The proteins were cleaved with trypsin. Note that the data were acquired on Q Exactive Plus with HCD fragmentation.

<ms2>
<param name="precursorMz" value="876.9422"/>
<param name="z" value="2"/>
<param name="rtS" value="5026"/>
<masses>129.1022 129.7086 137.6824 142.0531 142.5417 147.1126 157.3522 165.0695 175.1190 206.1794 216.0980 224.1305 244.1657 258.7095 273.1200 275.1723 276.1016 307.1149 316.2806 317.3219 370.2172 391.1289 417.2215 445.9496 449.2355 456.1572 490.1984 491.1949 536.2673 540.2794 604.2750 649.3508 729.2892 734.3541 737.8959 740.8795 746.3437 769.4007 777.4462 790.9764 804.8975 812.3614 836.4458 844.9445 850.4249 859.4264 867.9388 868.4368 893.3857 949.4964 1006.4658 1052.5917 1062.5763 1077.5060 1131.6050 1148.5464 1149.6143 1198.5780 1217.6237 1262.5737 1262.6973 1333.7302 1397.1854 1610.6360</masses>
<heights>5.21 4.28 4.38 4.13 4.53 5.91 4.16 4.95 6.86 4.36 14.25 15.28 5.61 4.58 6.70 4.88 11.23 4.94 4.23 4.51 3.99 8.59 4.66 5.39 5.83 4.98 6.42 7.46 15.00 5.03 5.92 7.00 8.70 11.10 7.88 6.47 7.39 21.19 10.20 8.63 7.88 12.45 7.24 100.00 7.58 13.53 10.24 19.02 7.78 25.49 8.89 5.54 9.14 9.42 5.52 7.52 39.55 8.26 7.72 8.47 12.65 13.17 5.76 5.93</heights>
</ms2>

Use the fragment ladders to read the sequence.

The neutral mass calculated from the precursor m/z 876.9422 and charge 2+ is 1751.870 Da.

y-ion series, C-terminus onward, starting at 19.018 (water plus a proton):
y1 147.1126: +128.0948 = K
y2 275.1723: +128.0597 = Q
y4 449.2355: +174.0632 = maybe S + S
y5 536.2673: +87.0318 = S
y6 649.3508: +113.0835 = L/I
y7 777.4462: +128.0954 = K
y9 949.4964: +172.0502 = perhaps D + G (order unknown)
y10 1062.5763: +113.0799 = L/I
y11 1149.6143: +87.0380 = S
y12 1262.6973: +113.0830 = L/I
y13 1333.7302: +71.0329 = A
Interval from the last y ion to the full peptide (MH+): 419.15 = a gap that this step does not resolve

b series (read from the N-terminus; start 1.007, a proton):
b2 216.0980: +215.0907 = perhaps N + T, or Q + S (order unknown)
b3 273.1200: +57.0220 = G
b5 491.1949: +218.0749 = perhaps A + M(+15.99), or M + S (order unknown)
b6 604.2750: +113.0801 = L/I
b? 1217.6237: +613.3487 = a gap that this step does not resolve

Across the two ladders, b 273.1200 to the complement of y 1333.7302: 147.03 = M(+15.99)

Putting the steps together: <gap 215.0907>GM[+15.9949]ALSL<gap 172.0502>KLS<gap 174.0632>QK. This is not a full sequence. Read L as L or I.

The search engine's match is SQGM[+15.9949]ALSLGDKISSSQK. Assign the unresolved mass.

- SQ: calculated 215.091, observed 215.0907
- GD: calculated 172.048, observed 172.0502
- SS: calculated 174.064, observed 174.0632
Its calculated mass is 1751.872 Da, and the precursor gives 1751.870.

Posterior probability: 99%
Assignments:
129.1022: y1-18
147.1126: y1
216.0980: b2
273.1200: b3
275.1723: y2
276.1016: int. GM[+15.9949]A
449.2355: y4
491.1949: b5
536.2673: y5
540.2794: b6-64
604.2750: b6
649.3508: y6
740.8795: y14^2
769.4007: y15^2
777.4462: y7
844.9445: prec-64^2
867.9388: prec-18^2
868.4368: prec-17^2
949.4964: y9
1062.5763: y10
1131.6050: y11-18
1149.6143: y11
1217.6237: b12
1262.6973: y12
1333.7302: y13